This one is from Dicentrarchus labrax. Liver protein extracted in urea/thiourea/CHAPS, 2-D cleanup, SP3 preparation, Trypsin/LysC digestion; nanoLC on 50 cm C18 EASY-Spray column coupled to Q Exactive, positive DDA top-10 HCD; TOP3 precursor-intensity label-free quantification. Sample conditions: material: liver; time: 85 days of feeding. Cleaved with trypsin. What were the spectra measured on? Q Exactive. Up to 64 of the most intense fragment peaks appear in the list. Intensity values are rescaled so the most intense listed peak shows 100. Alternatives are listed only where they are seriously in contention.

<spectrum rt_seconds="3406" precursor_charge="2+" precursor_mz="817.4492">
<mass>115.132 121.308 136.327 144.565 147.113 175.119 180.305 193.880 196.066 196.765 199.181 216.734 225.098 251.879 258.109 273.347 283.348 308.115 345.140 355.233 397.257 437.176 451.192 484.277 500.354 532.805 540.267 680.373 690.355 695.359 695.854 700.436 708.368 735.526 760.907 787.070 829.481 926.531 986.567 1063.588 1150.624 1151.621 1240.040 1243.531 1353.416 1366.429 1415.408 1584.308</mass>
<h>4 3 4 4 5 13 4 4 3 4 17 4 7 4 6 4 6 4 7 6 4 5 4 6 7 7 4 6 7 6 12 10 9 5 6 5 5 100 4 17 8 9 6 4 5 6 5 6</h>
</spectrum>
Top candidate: LIQESHPEAELIVR
Conf.: very strong, 99%
Also possible: none
Modified residues: none | Molecular formula: C72H120N20O23 | Monoisotopic mass: 1632.8835 Da | Precursor mass error: +0.2 ppm | Backbone bonds with an ion: 9 of 13 | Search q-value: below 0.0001 | Protein: Spectrin alpha chain, non-erythrocytic 1 (sptan1, A0A8C4ER16) | Position in protein: 215-228 | Organism: Dicentrarchus labrax | Residues whose order the peaks leave open: I2-Q3, A9-E10, L11-V13
Ion assignments: [(175.119, "y_1"), (500.354, "y_4"), (700.436, "y_6"), (829.481, "y_7"), (926.531, "y_8"), (1063.588, "y_9"), (1150.624, "y_10"), (760.907, "y_13(2+)"), (355.233, "b_3"), (484.277, "b_4"), (708.368, "b_6"), (695.359, "y_12-H2O(2+)"), (695.854, "y_12-NH3(2+)"), (690.355, "b_6-H2O"), (199.181, "a_2"), (680.373, "a_6"), (225.098, "int(SH)"), (258.109, "int(QE)"), (345.140, "int(QES)"), (451.192, "int(ESHP)"), (540.267, "int(PEAEL)"), (1151.621, "y_10 iso1")]